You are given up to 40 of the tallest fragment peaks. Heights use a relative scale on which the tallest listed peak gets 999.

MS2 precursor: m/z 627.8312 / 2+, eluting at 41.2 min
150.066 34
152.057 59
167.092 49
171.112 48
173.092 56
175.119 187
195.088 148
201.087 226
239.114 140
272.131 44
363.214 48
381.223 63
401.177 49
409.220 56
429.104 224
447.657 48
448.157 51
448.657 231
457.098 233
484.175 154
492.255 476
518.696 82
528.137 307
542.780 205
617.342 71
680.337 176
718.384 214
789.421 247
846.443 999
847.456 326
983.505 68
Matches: {"GLTHGATGNISAR": "99%"}
Chemical formula: C51H87N19O18 | Calculated monoisotopic mass: 1253.6476 Da | Precursor mass error: +0.2 ppm | Backbone bonds with an ion: 7 of 12 | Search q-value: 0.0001 | Source protein: 3-oxo-tetronate 4-phosphate decarboxylase (fucA, Q5LQD0) | Location: 21-33 | Organism: Ruegeria pomeroyi | Residues whose order the peaks leave open: G1-L2, G8-A12
Fragment ions: 175.119 y1, 617.342 y6, 718.384 y7, 789.421 y8, 846.443 y9, 983.505 y10, 492.255 y10++, 542.780 y11++, 171.112 b2, 409.220 b4, 381.223 a4, 167.092 internal HG-CO, 173.092 internal AT, 195.088 internal HG, 239.114 internal TH

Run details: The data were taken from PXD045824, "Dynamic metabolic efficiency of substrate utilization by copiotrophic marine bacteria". Species listed for the study: Alteromonas macleodii and Ruegeria pomeroyi DSS-3. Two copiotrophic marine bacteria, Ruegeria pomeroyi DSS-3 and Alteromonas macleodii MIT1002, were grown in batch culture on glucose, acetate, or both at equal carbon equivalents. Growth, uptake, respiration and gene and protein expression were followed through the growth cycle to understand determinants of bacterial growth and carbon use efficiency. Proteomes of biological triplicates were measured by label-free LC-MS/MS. Recorded for this sample: strain: DSS-3; material: cells; medium: acetate. The digesting enzyme was trypsin. The instrument used was Orbitrap Fusion.